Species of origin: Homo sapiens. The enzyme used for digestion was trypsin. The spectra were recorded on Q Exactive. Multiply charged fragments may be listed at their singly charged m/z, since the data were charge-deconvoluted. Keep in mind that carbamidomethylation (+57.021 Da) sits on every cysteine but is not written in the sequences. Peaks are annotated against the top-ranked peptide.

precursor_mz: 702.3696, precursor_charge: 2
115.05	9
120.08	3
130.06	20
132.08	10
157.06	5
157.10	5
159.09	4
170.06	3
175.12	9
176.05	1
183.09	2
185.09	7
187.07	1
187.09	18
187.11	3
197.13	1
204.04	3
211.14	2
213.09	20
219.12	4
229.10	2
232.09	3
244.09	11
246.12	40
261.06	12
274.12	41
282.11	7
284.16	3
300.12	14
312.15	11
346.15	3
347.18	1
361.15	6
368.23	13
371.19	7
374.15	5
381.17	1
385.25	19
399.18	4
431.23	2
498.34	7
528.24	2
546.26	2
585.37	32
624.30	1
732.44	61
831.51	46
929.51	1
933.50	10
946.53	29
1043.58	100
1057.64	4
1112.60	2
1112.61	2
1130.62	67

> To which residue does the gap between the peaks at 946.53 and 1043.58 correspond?
The step is 97.05; proline (P) has residue mass 97.05 and matches it.

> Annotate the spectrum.
y(1) +R: 175.12
y(3) +PL: 385.25
y(4) +L: 498.34
y(5) +S: 585.37
y(6) +F: 732.44
y(7) +V: 831.51
y(8) +D: 946.53
y(9) +P: 1043.58
y(10) +S: 1130.62
b(2) +SW: 274.12
b(3) +S: 361.15
y(3)-NH3: 368.23
y(8)-NH3: 929.51
y(10)-H2O: 1112.61
a(2): 246.12
internal-SP-CO: 157.10
internal-SP: 185.09
internal-LP: 211.14
internal-PD: 213.09
internal-SPD-H2O: 282.11
internal-SPD: 300.12
internal-PDV: 312.15
internal-SPDV: 399.18
internal-PDVFS: 546.26
imm. F: 120.08
imm. W: 159.09

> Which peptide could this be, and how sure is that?
SWSPDVFSLPLR
Probability: 99%
Competing matches: n/a